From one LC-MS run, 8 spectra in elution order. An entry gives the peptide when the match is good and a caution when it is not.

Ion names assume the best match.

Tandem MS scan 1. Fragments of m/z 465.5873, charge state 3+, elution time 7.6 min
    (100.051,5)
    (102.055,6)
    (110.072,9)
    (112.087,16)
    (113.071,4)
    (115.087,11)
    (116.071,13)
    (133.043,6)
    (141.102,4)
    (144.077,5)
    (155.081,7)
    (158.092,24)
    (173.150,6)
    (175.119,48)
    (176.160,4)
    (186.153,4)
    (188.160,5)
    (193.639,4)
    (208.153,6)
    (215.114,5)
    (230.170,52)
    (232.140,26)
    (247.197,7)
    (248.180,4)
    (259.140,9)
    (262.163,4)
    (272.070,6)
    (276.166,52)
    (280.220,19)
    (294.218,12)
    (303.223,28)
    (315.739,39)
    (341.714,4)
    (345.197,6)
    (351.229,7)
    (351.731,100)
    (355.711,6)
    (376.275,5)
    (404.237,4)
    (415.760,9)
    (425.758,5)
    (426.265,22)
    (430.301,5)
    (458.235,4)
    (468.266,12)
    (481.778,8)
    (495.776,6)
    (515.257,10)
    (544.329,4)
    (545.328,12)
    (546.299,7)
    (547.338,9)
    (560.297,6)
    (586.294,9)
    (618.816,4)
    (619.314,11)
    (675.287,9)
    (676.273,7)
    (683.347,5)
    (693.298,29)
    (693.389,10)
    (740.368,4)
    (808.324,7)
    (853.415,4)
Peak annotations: 175.119 [y1 +R] | 276.166 [y2 +T] | 693.298 [y5 +QC[Carbamidomethyl]E] | 808.324 [y6 +N[Deamidated]] | 294.218 [b1++ +[TMT6plex]-K[TMT6plex]] | 351.731 [b2++ +N[Deamidated]] | 415.760 [b3++ +Q] | 495.776 [b4++ +C[Carbamidomethyl]] | 560.297 [b5++ +E] | 158.092 [y1-NH3] | 259.140 [y2-NH3] | 675.287 [y5-H2O] | 676.273 [y5-NH3] | 102.055 [imm(E)] | 112.087 [imm(R-NH3)] | 133.043 [imm(C(cam))] | 230.170 [intact tag]
Suggested sequence: [TMT6plex]-K[TMT6plex]N[Deamidated]QC[Carbamidomethyl]ETR
Est. probability: 0.99
Intensity explained: 50%
Backbone bonds with an ion: 6 of 6
Protein's organism: Homo sapiens

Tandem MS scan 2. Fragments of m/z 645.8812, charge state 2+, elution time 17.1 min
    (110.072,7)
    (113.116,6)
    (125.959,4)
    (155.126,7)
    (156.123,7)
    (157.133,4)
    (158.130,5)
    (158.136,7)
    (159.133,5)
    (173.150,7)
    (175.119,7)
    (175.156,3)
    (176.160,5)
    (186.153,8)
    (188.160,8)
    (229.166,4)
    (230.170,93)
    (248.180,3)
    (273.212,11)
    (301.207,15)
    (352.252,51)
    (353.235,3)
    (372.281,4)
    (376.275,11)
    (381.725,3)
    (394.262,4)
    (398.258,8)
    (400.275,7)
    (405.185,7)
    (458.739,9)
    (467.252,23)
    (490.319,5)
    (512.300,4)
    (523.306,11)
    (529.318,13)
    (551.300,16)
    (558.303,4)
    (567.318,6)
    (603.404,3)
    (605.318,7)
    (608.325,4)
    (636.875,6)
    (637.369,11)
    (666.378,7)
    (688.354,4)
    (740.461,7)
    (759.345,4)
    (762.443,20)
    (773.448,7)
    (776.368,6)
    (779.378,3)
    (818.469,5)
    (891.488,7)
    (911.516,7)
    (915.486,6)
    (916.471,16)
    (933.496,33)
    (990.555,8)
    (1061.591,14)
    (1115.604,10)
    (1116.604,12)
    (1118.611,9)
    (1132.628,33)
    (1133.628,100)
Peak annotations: 376.275 [y1 +K[TMT6plex]] | 490.319 [y2 +N] | 603.404 [y3 +I] | 740.461 [y4 +H] | 891.488 [y5 +E[Cation:Na]] | 990.555 [y6 +V] | 301.207 [b1 +[TMT6plex]-A] | 400.275 [b2 +V] | 551.300 [b3 +E[Cation:Na]] | 688.354 [b4 +H] | 915.486 [b6 +IN] | 273.212 [a1] | 372.281 [a2] | 523.306 [a3] | 636.875 [precursor-H2O++] | 637.369 [precursor-NH3++] | 110.072 [imm(H)] | 230.170 [intact tag]
Suggested sequence: [TMT6plex]-AVEHINK[TMT6plex] with a sodium ion in place of a proton (+21.982 Da); the site is not settled
Est. probability: 0.75

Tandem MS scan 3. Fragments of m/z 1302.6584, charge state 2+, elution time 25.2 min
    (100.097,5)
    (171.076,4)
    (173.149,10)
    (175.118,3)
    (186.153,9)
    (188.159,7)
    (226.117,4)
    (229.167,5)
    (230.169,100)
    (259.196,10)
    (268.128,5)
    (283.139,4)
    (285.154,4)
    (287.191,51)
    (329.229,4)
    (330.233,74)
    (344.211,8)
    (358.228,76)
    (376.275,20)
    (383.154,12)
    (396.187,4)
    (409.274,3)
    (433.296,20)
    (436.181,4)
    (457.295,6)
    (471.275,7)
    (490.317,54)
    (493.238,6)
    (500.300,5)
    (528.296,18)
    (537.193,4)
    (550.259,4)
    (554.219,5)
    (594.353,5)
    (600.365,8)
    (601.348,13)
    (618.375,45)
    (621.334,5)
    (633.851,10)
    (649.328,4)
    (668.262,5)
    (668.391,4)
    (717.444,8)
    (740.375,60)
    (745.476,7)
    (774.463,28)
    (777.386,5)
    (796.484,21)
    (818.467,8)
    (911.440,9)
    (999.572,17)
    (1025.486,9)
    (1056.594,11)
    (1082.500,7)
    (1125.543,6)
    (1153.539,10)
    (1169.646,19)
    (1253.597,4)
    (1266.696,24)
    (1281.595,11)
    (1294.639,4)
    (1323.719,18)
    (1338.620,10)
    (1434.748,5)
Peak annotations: 376.275 [y1 +K[TMT6plex]] | 433.296 [y2 +G] | 490.317 [y3 +G] | 618.375 [y4 +Q] | 717.444 [y5 +V] | 774.463 [y6 +G] | 999.572 [y8 +PQ] | 1056.594 [y9 +G] | 1169.646 [y10 +P[Oxidation]] | 1266.696 [y11 +P] | 1323.719 [y12 +G] | 287.191 [b1 +[TMT6plex]-G] | 358.228 [b2 +A] | 471.275 [b3 +P[Oxidation]] | 528.296 [b4 +G] | 740.375 [b6 +PD] | 911.440 [b8 +GN] | 1025.486 [b9 +N] | 1082.500 [b10 +G] | 1153.539 [b11 +A] | 1281.595 [b12 +Q] | 1338.620 [b13 +G] | 600.365 [y4-H2O] | 601.348 [y4-NH3] | 1434.748 [y13-NH3] | 259.196 [a1] | 330.233 [a2] | 500.300 [a4] | 1125.543 [a11] | 1253.597 [a12] | 171.076 [internal P[Oxidation]G] | 226.117 [internal PQ] | 268.128 [internal P[Oxidation]GP] | 283.139 [internal QGP] | 285.154 [internal QGV] | 383.154 [internal P[Oxidation]GPD] | 396.187 [internal QGPP[Oxidation]] | 493.238 [internal PP[Oxidation]GPQ] | 550.259 [internal PP[Oxidation]GPQG] | 554.219 [internal P[Oxidation]GPDGN] | 230.169 [intact tag]
Suggested sequence: [TMT6plex]-GAP[Oxidation]GPDGNNGAQGPP[Oxidation]GPQGVQGGK[TMT6plex]
Est. probability: 0.90
Intensity explained: 85%
Backbone bonds with an ion: 20 of 23
Protein's organism: Homo sapiens

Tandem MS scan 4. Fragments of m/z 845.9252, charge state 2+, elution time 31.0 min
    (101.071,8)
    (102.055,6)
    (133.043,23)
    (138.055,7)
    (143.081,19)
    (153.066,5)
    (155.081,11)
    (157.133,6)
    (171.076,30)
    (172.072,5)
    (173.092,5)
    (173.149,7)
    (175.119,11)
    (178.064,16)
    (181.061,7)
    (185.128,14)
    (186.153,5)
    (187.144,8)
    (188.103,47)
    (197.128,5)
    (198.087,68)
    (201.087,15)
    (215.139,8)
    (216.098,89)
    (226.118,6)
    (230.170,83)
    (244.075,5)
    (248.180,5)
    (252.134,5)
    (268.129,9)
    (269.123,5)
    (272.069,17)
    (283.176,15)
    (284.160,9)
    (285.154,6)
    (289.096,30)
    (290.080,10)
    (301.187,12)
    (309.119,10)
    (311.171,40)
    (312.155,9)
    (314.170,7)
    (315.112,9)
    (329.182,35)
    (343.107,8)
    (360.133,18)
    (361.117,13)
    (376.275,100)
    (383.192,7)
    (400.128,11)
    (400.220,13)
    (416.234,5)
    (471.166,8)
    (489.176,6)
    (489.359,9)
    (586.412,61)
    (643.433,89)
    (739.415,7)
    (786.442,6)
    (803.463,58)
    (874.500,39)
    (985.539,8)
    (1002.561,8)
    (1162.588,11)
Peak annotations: 376.275 [y1 +K[TMT6plex]] | 489.359 [y2 +L] | 586.412 [y3 +P] | 643.433 [y4 +G] | 803.463 [y5 +C[Carbamidomethyl]] | 874.500 [y6 +A] | 1002.561 [y7 +Q] | 1162.588 [y8 +C[Carbamidomethyl]] | 216.098 [b2 +NT] | 329.182 [b3 +I] | 400.220 [b4 +A] | 786.442 [y5-NH3] | 985.539 [y7-NH3] | 198.087 [b2-H2O] | 311.171 [b3-H2O] | 312.155 [b3-NH3] | 383.192 [b4-NH3] | 188.103 [a2] | 301.187 [a3] | 155.081 [internal GP] | 157.133 [internal IA-CO] | 173.092 [internal AE-CO] | 185.128 [internal IA] | 187.144 [internal TI-CO] | 197.128 [internal TI-H2O] | 201.087 [internal AE] | 215.139 [internal TI] | 272.069 [internal EC[Carbamidomethyl]-H2O] | 289.096 [internal C[Carbamidomethyl]Q] | 290.080 [internal EC[Carbamidomethyl]] | 314.170 [internal IAE] | 315.112 [internal C[Carbamidomethyl]GP] | 343.107 [internal AEC[Carbamidomethyl]-H2O] | 360.133 [internal C[Carbamidomethyl]QA] | 361.117 [internal AEC[Carbamidomethyl]] | 489.176 [internal AEC[Carbamidomethyl]Q] | 101.071 [imm(Q)] | 102.055 [imm(E)] | 133.043 [imm(C(cam))] | 230.170 [intact tag]
Suggested sequence: NTIAEC[Carbamidomethyl]QAC[Carbamidomethyl]GPLK[TMT6plex]
Est. probability: 0.99
Intensity explained: 82%
Backbone bonds with an ion: 11 of 12
Protein's organism: Homo sapiens

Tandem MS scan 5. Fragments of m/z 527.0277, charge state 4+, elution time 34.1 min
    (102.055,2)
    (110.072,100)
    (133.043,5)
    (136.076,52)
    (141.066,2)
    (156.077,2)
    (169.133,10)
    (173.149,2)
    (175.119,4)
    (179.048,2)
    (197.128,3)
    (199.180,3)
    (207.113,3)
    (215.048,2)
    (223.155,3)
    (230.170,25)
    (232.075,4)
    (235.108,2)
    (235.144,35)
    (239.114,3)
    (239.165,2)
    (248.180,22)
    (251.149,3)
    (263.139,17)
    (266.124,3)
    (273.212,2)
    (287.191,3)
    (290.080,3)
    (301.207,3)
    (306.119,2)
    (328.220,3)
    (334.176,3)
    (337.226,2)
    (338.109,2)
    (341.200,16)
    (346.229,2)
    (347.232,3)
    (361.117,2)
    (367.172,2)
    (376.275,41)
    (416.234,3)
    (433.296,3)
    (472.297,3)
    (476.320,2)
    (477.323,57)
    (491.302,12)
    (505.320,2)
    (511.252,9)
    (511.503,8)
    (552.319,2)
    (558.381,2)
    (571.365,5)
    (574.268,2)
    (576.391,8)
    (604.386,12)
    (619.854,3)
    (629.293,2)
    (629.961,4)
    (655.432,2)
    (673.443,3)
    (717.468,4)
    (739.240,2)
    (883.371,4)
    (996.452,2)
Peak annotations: 376.275 [y1 +K[TMT6plex]] | 477.323 [y2 +T] | 239.165 [y2++] | 576.391 [y3 +V] | 673.443 [y4 +P] | 337.226 [y4++] | 263.139 [b2 +VY] | 334.176 [b3 +A] | 558.381 [y3-H2O] | 655.432 [y4-H2O] | 328.220 [y4-H2O++] | 235.144 [a2] | 169.133 [internal PV-CO] | 197.128 [internal PV] | 207.113 [internal YA-CO] | 232.075 [internal AC[Carbamidomethyl]] | 235.108 [internal YA] | 239.114 [internal TH] | 266.124 [internal HQ] | 290.080 [internal C[Carbamidomethyl]E] | 361.117 [internal AC[Carbamidomethyl]E] | 367.172 [internal THQ] | 102.055 [imm(E)] | 110.072 [imm(H)] | 133.043 [imm(C(cam))] | 136.076 [imm(Y)] | 230.170 [intact tag]
Suggested sequence: VYAC[Carbamidomethyl]EVTHQGLSSPVTK[TMT6plex]
Est. probability: 0.85
Intensity explained: 71%
Backbone bonds with an ion: 6 of 16

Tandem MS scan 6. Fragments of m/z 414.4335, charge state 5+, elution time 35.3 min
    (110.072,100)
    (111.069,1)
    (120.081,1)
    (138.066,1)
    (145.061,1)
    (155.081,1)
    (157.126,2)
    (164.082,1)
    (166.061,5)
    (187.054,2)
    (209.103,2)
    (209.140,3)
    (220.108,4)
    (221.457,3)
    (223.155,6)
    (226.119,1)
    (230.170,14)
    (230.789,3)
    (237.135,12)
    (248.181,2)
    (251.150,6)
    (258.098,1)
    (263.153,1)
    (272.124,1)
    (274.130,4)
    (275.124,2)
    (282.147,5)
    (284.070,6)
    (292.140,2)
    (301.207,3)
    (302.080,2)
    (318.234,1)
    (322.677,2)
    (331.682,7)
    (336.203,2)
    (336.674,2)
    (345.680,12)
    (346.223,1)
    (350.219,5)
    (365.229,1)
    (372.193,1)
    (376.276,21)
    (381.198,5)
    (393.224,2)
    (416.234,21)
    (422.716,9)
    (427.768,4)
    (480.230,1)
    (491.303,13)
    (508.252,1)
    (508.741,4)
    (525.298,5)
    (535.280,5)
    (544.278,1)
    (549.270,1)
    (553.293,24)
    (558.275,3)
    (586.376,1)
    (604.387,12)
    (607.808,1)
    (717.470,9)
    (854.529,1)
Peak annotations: 376.276 [y1 +K[TMT6plex]] | 491.303 [y2 +D] | 604.387 [y3 +I] | 717.470 [y4 +L] | 854.529 [y5 +H] | 427.768 [y5++] | 301.207 [b1 +[TMT6plex]-A] | 416.234 [b2 +D] | 553.293 [b3 +H] | 345.680 [b4++ +H] | 230.789 [b4+++] | 381.198 [b5++ +A] | 480.230 [b7++ +TN[Ammonia-loss]] | 508.741 [b8++ +G] | 558.275 [b9++ +V] | 607.808 [b10++ +V] | 586.376 [y3-H2O] | 535.280 [b3-H2O] | 336.674 [b4-H2O++] | 372.193 [b5-H2O++] | 422.716 [b6-H2O++] | 549.270 [b9-H2O++] | 525.298 [a3] | 209.103 [internal HA] | 209.140 [internal VH-CO] | 223.155 [internal HL-CO] | 237.135 [internal VH] | 251.150 [internal HL] | 275.124 [internal HH] | 336.203 [internal VVH] | 350.219 [internal VHL] | 393.224 [internal GVVH] | 110.072 [imm(H)] | 230.170 [intact tag]
Suggested sequence: [TMT6plex]-ADHHATN[Ammonia-loss]GVVHLIDK[TMT6plex]
Est. probability: 0.75

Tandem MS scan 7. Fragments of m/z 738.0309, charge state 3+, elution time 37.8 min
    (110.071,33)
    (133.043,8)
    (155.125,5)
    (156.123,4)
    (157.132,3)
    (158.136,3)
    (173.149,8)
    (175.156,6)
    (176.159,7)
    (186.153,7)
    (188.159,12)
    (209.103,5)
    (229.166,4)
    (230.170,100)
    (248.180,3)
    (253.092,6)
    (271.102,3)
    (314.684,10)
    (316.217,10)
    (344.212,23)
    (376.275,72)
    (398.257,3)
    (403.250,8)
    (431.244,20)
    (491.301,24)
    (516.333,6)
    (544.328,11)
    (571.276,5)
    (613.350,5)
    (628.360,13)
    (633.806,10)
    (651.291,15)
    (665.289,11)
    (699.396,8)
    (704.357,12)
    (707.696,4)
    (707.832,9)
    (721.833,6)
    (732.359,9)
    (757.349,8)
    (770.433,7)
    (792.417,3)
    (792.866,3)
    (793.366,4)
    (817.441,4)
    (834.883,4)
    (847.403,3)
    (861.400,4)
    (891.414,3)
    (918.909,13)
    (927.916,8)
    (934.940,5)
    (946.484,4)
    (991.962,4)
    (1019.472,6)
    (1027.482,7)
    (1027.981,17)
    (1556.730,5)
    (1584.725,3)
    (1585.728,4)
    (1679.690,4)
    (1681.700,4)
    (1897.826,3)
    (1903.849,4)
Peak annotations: no assignments
Suggested sequence: no reliable match

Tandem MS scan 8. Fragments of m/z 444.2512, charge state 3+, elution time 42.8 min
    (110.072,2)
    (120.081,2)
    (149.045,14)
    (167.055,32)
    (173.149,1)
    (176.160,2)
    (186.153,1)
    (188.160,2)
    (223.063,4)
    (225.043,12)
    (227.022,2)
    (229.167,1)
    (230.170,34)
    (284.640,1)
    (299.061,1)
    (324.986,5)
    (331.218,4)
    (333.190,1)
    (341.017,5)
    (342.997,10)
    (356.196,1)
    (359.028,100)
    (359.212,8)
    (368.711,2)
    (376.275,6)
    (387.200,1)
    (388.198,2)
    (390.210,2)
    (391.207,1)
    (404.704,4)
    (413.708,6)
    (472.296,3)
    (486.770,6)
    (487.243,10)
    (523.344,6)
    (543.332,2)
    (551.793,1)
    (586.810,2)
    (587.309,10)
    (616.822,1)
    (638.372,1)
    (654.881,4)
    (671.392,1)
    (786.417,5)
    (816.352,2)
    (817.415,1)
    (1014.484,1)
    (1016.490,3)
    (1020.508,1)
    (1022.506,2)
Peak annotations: 376.275 [y1 +K[TMT6plex]] | 523.344 [y2 +F] | 486.770 [y6++] | 359.212 [b1 +[TMT6plex]-E] | 472.296 [b2 +I] | 543.332 [b3 +A] | 671.392 [b4 +Q] | 331.218 [a1] | 120.081 [imm(F)] | 230.170 [intact tag]
Suggested sequence: [TMT6plex]-EIAQDFK[TMT6plex] plus a sodium ion in place of a proton (+21.982 Da), site not determined
Est. probability: 0.40

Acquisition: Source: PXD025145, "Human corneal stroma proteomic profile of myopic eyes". Organism of origin: Homo sapiens. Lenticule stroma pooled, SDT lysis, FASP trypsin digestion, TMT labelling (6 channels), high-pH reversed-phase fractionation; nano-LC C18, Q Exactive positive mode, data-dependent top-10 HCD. The sample: run type: fraction series; material: corneal stroma tissue (surgical lenticule); clinical group: myopia; tmt channels: low myopia (3 pools) and high myopia (3 pools); fraction: fraction 5. Digestion protease: trypsin. Tandem mass spectra were obtained on Q Exactive by means of HCD fragmentation.